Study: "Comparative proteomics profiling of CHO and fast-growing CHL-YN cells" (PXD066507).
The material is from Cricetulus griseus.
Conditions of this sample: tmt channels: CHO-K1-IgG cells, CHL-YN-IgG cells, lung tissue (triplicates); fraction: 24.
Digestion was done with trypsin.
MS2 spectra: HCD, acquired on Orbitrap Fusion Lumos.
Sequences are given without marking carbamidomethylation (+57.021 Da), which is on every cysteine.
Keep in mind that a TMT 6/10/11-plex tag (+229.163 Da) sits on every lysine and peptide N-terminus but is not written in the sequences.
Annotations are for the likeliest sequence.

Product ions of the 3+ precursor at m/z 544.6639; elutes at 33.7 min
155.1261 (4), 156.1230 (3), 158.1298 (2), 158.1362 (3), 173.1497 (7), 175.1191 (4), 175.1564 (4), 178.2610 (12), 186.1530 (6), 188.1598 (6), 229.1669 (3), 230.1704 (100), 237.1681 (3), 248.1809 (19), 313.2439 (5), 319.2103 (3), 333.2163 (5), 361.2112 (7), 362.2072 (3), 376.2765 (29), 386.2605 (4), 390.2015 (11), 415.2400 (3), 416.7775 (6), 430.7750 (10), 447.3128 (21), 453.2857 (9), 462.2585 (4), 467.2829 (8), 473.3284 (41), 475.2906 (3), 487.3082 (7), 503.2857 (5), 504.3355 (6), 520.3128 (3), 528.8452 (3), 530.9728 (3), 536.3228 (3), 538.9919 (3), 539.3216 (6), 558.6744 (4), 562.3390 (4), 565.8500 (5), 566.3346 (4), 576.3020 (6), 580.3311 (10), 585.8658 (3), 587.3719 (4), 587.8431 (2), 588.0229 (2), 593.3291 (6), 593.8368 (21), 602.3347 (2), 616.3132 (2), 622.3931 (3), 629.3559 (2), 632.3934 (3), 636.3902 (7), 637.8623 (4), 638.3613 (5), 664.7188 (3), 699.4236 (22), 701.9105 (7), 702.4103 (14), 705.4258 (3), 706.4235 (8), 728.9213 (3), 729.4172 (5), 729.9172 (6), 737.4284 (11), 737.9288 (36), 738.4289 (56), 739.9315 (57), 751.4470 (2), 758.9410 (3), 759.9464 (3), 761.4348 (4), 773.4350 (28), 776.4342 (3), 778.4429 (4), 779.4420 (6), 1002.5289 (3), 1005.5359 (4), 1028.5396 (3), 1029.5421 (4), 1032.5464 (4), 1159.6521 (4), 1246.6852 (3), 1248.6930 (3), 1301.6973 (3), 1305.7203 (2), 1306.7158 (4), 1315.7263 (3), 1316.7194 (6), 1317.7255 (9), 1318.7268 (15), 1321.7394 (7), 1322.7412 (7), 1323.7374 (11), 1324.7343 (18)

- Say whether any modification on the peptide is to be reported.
  Nope.

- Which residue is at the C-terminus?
  Lysine, i.e. K.

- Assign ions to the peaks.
  tag ion (230.1704), y2++ (237.1681), a1+ (333.2163), b1+ (361.2112), y1+ (376.2765), b2+ (462.2585), b4++ (467.2829), y2+ (473.3284), y5++ (528.8452), p-NH3+++ (538.9919), p-NH3+++ isotope (539.3216), b3+ (576.3020), b6++ (580.3311), y6++ (585.8658), y7++ (636.3902), y4+ (699.4236), b6+ (1159.6521)

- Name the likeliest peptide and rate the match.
  MTNKPEPK (confidence 99%)

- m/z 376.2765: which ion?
  m/z 376.2765 represents y1+, namely the last residue (K), charge 1+.